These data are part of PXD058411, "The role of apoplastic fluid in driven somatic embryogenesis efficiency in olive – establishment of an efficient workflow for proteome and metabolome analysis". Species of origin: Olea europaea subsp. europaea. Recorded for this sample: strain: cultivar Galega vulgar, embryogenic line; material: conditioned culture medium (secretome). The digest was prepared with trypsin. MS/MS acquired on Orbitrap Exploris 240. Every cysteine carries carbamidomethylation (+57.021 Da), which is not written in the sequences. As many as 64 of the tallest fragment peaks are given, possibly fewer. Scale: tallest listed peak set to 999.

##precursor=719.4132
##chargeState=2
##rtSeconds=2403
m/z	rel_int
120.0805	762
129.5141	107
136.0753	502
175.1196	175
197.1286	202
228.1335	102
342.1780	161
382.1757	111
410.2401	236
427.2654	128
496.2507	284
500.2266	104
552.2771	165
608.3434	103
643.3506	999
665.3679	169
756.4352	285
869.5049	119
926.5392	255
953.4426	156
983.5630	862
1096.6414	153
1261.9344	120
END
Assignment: LGGNLGGLIPASNVR, 0.99
Theoretical neutral mass: 1436.8100 Da; Precursor error: +1.3 ppm; Share of listed intensity explained: 53%; Cleavages seen: 7 of 14; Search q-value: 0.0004; Species: Olea europaea
Interpreted peaks:
175.1196 y1
643.3506 y6
756.4352 y7
926.5392 y9
983.5630 y10
1096.6414 y11
228.1335 b3
342.1780 b4
552.2771 b7-NH3
665.3679 b8-NH3